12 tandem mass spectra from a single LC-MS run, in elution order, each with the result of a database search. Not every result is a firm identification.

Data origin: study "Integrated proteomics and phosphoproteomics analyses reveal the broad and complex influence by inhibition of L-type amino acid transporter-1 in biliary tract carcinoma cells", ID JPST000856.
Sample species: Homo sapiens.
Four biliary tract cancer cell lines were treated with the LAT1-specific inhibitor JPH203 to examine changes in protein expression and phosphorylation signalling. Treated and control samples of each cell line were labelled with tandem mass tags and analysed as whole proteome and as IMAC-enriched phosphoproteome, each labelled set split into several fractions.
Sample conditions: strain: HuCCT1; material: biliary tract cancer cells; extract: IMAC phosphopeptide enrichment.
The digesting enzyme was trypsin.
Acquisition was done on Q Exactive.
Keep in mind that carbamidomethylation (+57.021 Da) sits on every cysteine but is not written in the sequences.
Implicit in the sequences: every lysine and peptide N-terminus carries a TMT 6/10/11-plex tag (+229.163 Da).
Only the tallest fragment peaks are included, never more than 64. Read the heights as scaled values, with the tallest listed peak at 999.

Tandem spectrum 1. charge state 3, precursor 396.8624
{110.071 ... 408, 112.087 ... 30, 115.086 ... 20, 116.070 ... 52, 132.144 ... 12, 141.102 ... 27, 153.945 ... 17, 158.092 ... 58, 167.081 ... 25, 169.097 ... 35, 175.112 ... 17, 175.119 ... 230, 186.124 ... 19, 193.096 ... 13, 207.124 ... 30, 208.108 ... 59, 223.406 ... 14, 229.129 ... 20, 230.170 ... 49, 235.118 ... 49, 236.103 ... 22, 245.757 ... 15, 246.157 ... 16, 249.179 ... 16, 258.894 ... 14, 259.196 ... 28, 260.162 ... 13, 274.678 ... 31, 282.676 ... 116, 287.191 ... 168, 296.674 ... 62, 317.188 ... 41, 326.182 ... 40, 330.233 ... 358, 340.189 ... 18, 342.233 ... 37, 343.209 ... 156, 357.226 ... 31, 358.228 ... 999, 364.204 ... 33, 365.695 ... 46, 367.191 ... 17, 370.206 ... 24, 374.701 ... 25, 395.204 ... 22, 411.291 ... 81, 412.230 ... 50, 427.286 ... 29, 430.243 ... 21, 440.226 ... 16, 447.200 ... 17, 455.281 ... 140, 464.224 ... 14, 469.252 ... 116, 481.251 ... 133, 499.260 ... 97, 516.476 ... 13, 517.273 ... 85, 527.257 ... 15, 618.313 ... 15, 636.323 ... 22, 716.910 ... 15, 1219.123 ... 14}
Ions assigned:
Imm-H 110.07
Imm-R-NH3 112.09
int(AP-CO) 141.10
y1-NH3 158.09
int(AP) 169.10
y1 175.12
int(PH-CO) 207.12
y2-NH3 229.13
whole tag 230.17
int(PH) 235.12
y2 246.16
a1 259.20
b1 287.19
b4++ 296.67
y3-NH3 326.18
a2 330.23
b5++ 340.19
y3 343.21
b2 358.23
precursor-H3PO4+++ 364.20
y7-H3PO4++ 367.19
b6-H3PO4++ 374.70
y4-H3PO4 412.23
a3 427.29
b3 455.28
y5-H3PO4 499.26
y6-H3PO4 636.32
Best hit: GAPHSS[Phospho]PAR
Confidence in the match: moderate, 80%
Other contenders: GAPHS[Phospho]SPAR [very weak, 20%]
The fragments leave the site open.
Measured neutral mass: 1187.565 Da

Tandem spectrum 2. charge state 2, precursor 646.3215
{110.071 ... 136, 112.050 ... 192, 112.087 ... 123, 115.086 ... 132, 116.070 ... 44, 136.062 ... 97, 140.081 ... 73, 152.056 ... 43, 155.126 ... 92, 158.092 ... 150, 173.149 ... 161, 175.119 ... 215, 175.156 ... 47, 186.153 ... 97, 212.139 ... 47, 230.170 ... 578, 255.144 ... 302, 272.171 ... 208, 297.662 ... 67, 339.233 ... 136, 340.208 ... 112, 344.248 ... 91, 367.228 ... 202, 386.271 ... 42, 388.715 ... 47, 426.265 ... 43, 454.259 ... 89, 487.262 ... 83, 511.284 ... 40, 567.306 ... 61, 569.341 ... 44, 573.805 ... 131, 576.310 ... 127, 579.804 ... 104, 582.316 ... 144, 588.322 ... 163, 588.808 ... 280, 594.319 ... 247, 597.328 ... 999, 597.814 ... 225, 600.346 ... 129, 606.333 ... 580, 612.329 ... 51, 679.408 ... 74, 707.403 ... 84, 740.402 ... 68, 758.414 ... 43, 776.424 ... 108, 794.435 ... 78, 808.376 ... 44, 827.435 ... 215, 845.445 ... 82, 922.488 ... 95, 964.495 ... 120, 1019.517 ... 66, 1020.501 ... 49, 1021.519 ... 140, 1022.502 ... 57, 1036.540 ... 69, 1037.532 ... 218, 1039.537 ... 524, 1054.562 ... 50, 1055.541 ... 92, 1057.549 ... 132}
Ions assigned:
Imm-H 110.07
Imm-R-NH3 112.09
y1-NH3 158.09
y1 175.12
whole tag 230.17
y2-NH3 255.14
y2 272.17
b4-H3PO4++ 297.66
a1 339.23
b1 367.23
a2 426.27
b2 454.26
y4 487.26
b3 511.28
b4-H3PO4 594.32
precursor-H3PO4++ 597.33
y5 600.35
b5-H3PO4 707.40
y7-H3PO4 740.40
b6-H3PO4 794.44
y8-H3PO4 827.44
b7-H3PO4 922.49
Best hit: HSGT[Phospho]ISQPR
Confidence in the match: strong, 90%
Other contenders: HS[Phospho]GTISQPR [very weak, 5%]
The fragments leave the site open.
Calculated mass: 1290.6285 Da
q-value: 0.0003
Measured neutral mass: 1290.628 Da
Residues the ladder does not order: S6-Q7

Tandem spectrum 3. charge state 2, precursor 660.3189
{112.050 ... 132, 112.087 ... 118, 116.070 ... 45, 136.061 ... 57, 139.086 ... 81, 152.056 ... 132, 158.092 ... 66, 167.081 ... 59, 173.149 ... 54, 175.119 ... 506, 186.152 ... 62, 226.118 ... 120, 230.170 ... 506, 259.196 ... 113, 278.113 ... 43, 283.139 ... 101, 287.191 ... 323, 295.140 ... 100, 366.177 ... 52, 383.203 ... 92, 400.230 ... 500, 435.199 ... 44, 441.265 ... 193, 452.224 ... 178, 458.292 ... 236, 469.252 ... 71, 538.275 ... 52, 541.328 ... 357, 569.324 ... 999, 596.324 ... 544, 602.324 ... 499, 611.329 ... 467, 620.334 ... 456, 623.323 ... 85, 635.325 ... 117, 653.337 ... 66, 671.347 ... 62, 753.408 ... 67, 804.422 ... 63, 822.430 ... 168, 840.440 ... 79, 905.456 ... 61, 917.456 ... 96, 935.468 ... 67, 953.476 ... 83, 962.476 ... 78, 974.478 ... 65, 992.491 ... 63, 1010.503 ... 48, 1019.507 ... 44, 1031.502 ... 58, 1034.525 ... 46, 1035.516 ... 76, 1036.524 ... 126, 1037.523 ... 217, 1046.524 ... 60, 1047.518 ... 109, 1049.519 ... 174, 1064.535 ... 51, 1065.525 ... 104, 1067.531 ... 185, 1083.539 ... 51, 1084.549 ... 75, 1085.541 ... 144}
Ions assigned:
Imm-R-NH3 112.09
y1-NH3 158.09
y1 175.12
whole tag 230.17
a1 259.20
int(PGQ) 283.14
b1 287.19
y3-NH3 383.20
y3 400.23
b3 441.27
y4-H3PO4 469.25
a4 541.33
b4 569.32
precursor-H3PO4++ 611.33
y6-H3PO4 653.34
b6 753.41
b7-H3PO4 822.43
y9-H3PO4 935.47
Best hit: GPGQPSS[Phospho]PQR
Confidence in the match: very strong, 98%
Calculated mass: 1318.6234 Da
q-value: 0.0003
Measured neutral mass: 1318.623 Da
Residues the ladder does not order: P2-G3, P5-S6, P8-Q9

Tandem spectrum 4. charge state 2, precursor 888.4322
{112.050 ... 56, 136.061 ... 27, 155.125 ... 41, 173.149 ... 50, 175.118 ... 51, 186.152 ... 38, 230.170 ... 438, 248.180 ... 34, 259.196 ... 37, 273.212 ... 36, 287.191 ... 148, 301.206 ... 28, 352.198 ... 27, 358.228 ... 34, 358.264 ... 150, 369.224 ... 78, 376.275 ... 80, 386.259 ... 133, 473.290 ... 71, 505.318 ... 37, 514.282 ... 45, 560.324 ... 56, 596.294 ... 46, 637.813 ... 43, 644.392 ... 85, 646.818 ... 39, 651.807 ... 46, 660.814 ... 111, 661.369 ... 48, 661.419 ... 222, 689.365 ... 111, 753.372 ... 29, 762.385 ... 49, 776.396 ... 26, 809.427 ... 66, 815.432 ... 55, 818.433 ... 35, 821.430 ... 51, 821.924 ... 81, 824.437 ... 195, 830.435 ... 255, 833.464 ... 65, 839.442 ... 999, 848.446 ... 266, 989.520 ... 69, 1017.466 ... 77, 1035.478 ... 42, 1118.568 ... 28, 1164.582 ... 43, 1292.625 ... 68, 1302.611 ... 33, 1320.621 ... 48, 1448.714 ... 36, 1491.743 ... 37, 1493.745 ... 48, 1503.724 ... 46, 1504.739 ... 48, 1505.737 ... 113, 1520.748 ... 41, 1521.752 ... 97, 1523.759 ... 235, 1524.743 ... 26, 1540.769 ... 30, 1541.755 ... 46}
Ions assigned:
whole tag 230.17
a1 259.20
b1 287.19
a2 358.26
y1 376.28
b2 386.26
b3 473.29
y2 505.32
b4 560.32
y3-NH3 644.39
y10-H3PO4++ 646.82
b11-H3PO4++ 651.81
a5 661.37
y3 661.42
b5 689.37
b6 776.40
y5 833.46
precursor-H3PO4++ 839.44
y7-H3PO4 989.52
b9-H3PO4 1017.47
y8-H3PO4 1118.57
y10-H3PO4 1292.63
b11-H3PO4 1302.61
Best hit: GVSSESS[Phospho]GDREK
Confidence in the match: strong, 95%
Other contenders: GVSSES[Phospho]SGDREK [very weak, 5%]
The fragments leave the site open.
Calculated mass: 1774.8504 Da
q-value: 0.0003
Measured neutral mass: 1774.850 Da
Residues the ladder does not order: G8-D9

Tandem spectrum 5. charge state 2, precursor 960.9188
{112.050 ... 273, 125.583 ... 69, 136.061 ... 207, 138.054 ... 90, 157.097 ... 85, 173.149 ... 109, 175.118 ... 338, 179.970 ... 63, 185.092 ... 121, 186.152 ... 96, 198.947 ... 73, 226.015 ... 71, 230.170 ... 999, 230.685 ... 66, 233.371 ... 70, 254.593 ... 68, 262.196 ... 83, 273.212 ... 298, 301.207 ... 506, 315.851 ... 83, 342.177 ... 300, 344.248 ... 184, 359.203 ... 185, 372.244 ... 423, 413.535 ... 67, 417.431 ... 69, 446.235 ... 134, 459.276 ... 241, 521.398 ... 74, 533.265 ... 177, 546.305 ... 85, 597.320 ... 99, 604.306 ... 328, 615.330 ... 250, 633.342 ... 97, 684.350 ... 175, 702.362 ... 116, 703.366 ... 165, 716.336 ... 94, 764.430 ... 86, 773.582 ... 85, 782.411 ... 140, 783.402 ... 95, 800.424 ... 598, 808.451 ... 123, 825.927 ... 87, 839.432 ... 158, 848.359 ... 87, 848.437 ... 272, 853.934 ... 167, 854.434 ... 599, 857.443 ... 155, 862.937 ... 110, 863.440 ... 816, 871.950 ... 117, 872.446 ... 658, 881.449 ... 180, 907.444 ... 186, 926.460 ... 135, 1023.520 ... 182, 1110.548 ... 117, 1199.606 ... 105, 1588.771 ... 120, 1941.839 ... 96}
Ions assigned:
y1 175.12
whole tag 230.17
a1 273.21
b1 301.21
y3-NH3 342.18
a2 344.25
y3 359.20
b2 372.24
y4 446.24
b3 459.28
y5 533.27
b4 546.31
y6 604.31
b5-H2O 615.33
b5 633.34
b6-H3PO4 702.36
y7 703.37
y8-H2O 782.41
y8-NH3 783.40
y8 800.42
y10-H3PO4 926.46
y11-H3PO4 1023.52
Best hit: AASSSS[Phospho]PGS[Phospho]PVASSPSR
Confidence in the match: moderate, 70%
Other contenders: AASSS[Phospho]SPGS[Phospho]PVASSPSR [very weak, 30%]
The fragments leave the site open.
Measured neutral mass: 1919.823 Da

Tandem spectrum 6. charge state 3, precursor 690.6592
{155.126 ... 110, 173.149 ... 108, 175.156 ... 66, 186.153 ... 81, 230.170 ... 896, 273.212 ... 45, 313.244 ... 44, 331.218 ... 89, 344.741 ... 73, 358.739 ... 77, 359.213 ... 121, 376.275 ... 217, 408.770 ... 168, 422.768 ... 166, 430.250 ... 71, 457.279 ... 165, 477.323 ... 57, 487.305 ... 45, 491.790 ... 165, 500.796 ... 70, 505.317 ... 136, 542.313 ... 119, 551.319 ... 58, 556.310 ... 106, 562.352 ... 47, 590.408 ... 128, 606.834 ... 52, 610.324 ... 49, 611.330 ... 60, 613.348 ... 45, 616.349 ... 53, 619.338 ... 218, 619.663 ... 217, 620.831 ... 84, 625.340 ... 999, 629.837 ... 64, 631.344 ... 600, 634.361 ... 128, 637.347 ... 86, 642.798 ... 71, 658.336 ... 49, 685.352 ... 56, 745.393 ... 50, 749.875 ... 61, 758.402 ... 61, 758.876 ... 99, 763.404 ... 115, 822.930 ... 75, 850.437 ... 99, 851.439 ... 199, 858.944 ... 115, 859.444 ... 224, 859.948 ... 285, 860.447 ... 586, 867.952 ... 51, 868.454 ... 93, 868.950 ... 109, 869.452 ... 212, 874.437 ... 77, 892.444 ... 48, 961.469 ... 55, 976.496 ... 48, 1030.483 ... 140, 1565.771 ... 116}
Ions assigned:
whole tag 230.17
a1 331.22
b2++ 358.74
b1 359.21
y1 376.28
b3++ 422.77
b4-H3PO4++ 457.28
y2-H2O 487.31
y2 505.32
y3-H2O 616.35
y3 634.36
y4-H2O 745.39
y4 763.40
y5-H2O 874.44
y5 892.44
y6-H3PO4 961.47
Best hit: EKQS[Phospho]S[Phospho]EEEEK
Confidence in the match: very strong, 99%
Calculated mass: 2068.9575 Da
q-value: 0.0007
Measured neutral mass: 2068.956 Da
Residues the ladder does not order: none

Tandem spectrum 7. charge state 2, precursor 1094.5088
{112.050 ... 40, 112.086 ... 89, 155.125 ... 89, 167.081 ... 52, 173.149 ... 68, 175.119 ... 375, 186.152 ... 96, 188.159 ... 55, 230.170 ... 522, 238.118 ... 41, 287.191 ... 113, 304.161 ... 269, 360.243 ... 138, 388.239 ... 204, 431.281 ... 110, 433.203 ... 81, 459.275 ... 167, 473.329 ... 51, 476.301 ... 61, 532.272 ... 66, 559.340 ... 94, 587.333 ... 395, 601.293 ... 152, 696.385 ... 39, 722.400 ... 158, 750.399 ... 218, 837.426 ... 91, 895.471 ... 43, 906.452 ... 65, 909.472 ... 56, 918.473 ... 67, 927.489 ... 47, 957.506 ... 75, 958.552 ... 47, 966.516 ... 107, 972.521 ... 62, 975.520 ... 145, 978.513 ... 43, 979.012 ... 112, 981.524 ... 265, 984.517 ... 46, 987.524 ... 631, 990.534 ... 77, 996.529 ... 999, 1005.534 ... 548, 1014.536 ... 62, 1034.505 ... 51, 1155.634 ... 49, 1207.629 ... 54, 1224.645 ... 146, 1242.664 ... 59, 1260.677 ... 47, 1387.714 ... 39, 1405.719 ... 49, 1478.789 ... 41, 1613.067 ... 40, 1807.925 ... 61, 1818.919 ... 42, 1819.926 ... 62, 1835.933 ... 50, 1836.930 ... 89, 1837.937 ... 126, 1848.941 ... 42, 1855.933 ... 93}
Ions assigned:
Imm-R-NH3 112.09
y1 175.12
whole tag 230.17
b1 287.19
y2 304.16
a2 360.24
b2 388.24
a3 431.28
y3 433.20
b3 459.28
y4 532.27
a4 559.34
b4 587.33
y5-H3PO4 601.29
b9-H3PO4++ 696.39
a5 722.40
b5 750.40
b6 837.43
b7-H3PO4 906.45
y6-H3PO4 958.55
b8-H3PO4 1034.51
Best hit: GTAQYSS[Phospho]QKS[Phospho]VEER
Confidence in the match: strong, 95%
Calculated mass: 2187.0016 Da
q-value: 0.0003
Measured neutral mass: 2187.003 Da
Residues the ladder does not order: S7-S10

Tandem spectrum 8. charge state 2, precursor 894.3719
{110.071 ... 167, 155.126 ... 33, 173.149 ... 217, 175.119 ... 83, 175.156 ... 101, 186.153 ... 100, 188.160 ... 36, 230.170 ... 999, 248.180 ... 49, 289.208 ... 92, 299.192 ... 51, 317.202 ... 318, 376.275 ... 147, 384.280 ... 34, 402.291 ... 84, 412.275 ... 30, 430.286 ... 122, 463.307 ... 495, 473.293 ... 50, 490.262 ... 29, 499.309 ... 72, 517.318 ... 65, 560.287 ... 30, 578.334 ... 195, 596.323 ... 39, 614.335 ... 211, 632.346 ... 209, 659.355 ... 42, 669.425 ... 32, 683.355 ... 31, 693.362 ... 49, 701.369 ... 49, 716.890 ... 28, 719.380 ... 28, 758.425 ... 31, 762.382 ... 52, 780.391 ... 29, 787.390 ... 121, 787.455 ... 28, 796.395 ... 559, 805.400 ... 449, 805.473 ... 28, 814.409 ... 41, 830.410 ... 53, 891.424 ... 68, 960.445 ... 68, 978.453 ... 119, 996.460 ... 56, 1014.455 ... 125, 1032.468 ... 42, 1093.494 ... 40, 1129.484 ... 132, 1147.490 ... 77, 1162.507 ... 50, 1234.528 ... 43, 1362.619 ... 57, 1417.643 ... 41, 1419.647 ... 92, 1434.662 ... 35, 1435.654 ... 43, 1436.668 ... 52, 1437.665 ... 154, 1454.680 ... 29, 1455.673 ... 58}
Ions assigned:
whole tag 230.17
a1 289.21
b1 317.20
y1 376.28
a2 402.29
b2-H2O 412.28
b2 430.29
y2 463.31
b3-H2O 499.31
b3 517.32
y3 578.33
b4-H2O 614.34
b4 632.35
y4 693.36
b5-H3PO4 701.37
y5-H3PO4 762.38
b6-H3PO4 830.41
y6-H3PO4 891.42
Best hit: SLSDS[Phospho]ES[Phospho]DDSK
Confidence in the match: moderate, 80%
Other contenders: SLS[Phospho]DSES[Phospho]DDSK [very weak, 15%]
The fragments leave the site open.
Measured neutral mass: 1786.729 Da

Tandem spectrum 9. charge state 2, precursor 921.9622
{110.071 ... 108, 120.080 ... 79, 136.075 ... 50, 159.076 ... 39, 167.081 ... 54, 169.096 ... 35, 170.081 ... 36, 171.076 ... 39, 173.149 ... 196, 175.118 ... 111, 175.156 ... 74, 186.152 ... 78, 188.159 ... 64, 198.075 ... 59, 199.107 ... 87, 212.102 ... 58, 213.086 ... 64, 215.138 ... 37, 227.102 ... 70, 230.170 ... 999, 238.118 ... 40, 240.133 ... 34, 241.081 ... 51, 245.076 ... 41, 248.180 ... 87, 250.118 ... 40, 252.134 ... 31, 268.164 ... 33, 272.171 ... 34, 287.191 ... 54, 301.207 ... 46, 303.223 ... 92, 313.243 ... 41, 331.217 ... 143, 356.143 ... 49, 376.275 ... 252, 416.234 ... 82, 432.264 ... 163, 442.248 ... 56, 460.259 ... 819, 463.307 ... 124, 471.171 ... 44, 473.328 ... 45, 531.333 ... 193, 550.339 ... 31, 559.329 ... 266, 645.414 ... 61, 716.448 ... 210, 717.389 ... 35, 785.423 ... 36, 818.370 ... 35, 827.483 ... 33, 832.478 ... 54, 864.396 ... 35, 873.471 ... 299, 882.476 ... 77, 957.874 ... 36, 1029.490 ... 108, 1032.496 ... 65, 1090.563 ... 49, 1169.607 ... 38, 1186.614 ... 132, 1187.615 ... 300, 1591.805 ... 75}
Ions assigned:
whole tag 230.17
a1 303.22
b1 331.22
int(PEE) 356.14
y1 376.28
a2 432.26
b2-H2O 442.25
b2 460.26
y2 463.31
int(PEED) 471.17
a3 531.33
b3 559.33
y4-H3PO4 645.41
y5-H3PO4 716.45
b5 785.42
b7 1029.49
y9-H3PO4 1186.61
Best hit: TEVPEEDALS[Phospho]SK
Confidence in the match: very strong, 98%
Calculated mass: 1841.9065 Da
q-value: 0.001
Measured neutral mass: 1841.910 Da
Residues the ladder does not order: P4-E5, E6-D7, A8-S10

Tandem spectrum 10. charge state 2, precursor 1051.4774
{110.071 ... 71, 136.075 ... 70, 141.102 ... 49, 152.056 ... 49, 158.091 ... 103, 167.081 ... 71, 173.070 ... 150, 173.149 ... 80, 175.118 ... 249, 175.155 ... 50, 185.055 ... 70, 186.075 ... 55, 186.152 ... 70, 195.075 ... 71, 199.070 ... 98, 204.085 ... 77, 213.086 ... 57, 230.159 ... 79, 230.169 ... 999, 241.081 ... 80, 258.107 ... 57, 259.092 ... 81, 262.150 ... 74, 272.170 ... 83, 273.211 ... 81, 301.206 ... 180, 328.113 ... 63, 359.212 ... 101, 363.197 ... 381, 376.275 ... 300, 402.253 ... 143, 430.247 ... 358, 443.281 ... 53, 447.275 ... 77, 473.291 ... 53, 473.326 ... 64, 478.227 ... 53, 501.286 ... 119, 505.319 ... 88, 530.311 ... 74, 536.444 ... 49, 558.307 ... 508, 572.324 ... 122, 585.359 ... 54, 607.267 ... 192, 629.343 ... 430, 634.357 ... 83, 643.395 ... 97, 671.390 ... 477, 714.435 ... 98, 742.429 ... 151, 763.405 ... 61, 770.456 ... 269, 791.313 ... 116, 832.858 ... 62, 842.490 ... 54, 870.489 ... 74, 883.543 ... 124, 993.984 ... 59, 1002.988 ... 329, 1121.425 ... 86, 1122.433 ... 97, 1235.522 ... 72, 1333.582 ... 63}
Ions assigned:
y1-NH3 158.09
y1 175.12
whole tag 230.17
int(EQ) 258.11
y2 262.15
a1 273.21
b1 301.21
y3 363.20
a2 402.25
b2 430.25
y4 478.23
a3 530.31
b3 558.31
y5 607.27
a4 643.40
b4 671.39
b5 770.46
y7-H3PO4 791.31
b6 883.54
y11-H3PO4 1121.43
y11-H3PO4 M+1 1122.43
y13-H3PO4 1333.58
Best hit: AEQLVLSGADS[Phospho]DEDTSR
Confidence in the match: moderate, 80%
Other contenders: AEQLVLS[Phospho]GADSDEDTSR [very weak, 20%]
The fragments leave the site open.
Measured neutral mass: 2100.940 Da

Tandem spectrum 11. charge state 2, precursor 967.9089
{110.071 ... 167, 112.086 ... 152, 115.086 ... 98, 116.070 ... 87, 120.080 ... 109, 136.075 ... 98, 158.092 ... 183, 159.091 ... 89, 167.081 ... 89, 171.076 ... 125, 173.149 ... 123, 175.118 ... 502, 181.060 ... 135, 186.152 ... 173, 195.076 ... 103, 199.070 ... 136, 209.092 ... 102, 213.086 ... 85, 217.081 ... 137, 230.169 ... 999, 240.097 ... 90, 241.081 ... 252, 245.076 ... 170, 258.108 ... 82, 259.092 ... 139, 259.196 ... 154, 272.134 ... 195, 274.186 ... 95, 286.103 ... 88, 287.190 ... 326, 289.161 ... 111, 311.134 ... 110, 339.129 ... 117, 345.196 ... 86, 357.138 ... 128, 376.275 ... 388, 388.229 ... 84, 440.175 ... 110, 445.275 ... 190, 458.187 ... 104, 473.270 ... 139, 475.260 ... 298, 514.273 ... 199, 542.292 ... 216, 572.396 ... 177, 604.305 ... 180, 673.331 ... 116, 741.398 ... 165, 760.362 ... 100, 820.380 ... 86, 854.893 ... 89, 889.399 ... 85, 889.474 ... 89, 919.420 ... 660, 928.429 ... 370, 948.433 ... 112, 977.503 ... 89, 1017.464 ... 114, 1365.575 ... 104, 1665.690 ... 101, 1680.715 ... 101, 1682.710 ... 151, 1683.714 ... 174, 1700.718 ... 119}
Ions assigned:
Imm-R-NH3 112.09
y1-NH3 158.09
Imm-W 159.09
y1 175.12
whole tag 230.17
a1 259.20
y3-NH3 272.13
b1 287.19
y3 289.16
y4 388.23
a2 445.28
b2 473.27
y5 475.26
b3-H3PO4 542.29
y6 604.31
b4-H3PO4 673.33
b5-H3PO4 760.36
y8 820.38
b6-H3PO4 889.40
y9 948.43
b7-H3PO4 1017.46
Best hit: GWS[Phospho]MSEQSEESVGGR
Confidence in the match: strong, 85%
Other contenders: GWSMS[Phospho]EQSEESVGGR [very weak, 15%]
The fragments leave the site open.
Calculated mass: 1933.8080 Da
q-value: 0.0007
Measured neutral mass: 1933.803 Da
Residues the ladder does not order: S3-E6, S8-E9

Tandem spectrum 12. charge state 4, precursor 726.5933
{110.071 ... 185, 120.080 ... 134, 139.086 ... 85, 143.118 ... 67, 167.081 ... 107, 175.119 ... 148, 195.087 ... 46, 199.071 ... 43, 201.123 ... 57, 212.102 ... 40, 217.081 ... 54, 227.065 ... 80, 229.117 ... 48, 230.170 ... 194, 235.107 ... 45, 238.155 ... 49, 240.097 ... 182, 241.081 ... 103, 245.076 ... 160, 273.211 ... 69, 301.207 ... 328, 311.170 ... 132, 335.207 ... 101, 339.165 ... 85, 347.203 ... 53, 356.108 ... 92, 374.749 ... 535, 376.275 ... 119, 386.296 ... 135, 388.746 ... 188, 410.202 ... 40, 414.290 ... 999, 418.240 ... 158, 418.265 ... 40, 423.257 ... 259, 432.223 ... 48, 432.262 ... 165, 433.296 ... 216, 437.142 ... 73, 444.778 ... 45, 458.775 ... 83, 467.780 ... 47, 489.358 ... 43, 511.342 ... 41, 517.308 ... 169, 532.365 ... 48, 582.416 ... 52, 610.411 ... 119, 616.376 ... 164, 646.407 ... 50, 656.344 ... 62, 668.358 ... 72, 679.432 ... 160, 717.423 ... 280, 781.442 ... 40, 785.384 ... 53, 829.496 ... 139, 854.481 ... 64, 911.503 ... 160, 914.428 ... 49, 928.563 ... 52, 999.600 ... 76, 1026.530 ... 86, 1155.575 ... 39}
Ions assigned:
Imm-H 110.07
y1 175.12
int(GH) 195.09
int(TV) 201.12
int(ED-CO) 217.08
int(ED-H2O) 227.07
int(VE) 229.12
whole tag 230.17
int(ED) 245.08
a1 273.21
b1 301.21
y3 347.20
a2 386.30
b2 414.29
y4 418.24
b3 511.34
y5 517.31
a4 582.42
b4 610.41
y6 616.38
b5-H3PO4 679.43
y7 717.42
y8 854.48
y9 911.50
y10 1026.53
y11 1155.58
Best hit: AIPVS[Phospho]PSAVEEDEDEDGHTVVATAR
Confidence in the match: very strong, 98%
Calculated mass: 2902.3436 Da
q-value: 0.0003
Measured neutral mass: 2902.344 Da
Residues the ladder does not order: S5-D14, T23-A24